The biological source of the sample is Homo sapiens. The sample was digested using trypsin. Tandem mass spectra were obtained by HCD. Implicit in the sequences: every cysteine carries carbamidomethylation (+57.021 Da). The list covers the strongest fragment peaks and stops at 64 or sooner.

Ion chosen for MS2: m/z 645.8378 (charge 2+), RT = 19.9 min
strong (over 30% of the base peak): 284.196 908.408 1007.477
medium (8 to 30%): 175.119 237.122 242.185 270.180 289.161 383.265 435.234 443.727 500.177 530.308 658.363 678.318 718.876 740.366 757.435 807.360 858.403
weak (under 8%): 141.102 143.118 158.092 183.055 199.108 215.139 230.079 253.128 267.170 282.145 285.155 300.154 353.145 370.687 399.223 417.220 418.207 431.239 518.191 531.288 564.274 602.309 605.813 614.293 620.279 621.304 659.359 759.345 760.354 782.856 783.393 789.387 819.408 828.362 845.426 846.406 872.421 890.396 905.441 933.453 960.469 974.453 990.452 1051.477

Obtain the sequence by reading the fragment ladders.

Precursor record: m/z 645.8378 | charge 2+ | neutral mass 1289.661 Da.

The y ions, taken from the C-terminus, build up from water plus a proton (19.018):
y1 175.119: +156.101 = R
y3 435.234: +260.115 = maybe L/I + M(+15.99), or P + Y; order not shown
y4 564.274: +129.040 = E
y ion 678.318: +114.044 = perhaps N, or G + G
y ion 807.360: +129.042 = E
y ion 908.408: +101.048 = T
y ion 1007.477: +99.069 = V
Delta mass, final y ion to intact peptide (MH+): 283.19 = an open gap

For the b series, read from the N-terminus and start from a proton (1.007):
b ion 284.196: +283.189 = an open gap
b ion 383.265: +99.069 = V

Reading, N- to C-terminus: {283.189}VTE{114.044}E{260.115}R (unresolved stretches are given as masses).

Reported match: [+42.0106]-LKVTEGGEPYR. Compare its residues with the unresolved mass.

Gap 283.189 -> [+42.0106]-LK (283.190)
Gap 114.044 -> GG (114.043)
Gap 260.115 -> PY (260.116)
The peptide's calculated mass is 1289.662 Da.

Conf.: near certain, 99%
Marked peaks:
158.092  y1-NH3+
175.119  y1+
267.170  b2-NH3+
284.196  b2+
383.265  b3+
417.220  y3-H2O+
418.207  y3-NH3+
435.234  y3+
564.274  y4+
678.318  y6+
807.360  y7+
890.396  y8-H2O+
908.408  y8+
990.452  y9-NH3+
1007.477  y9+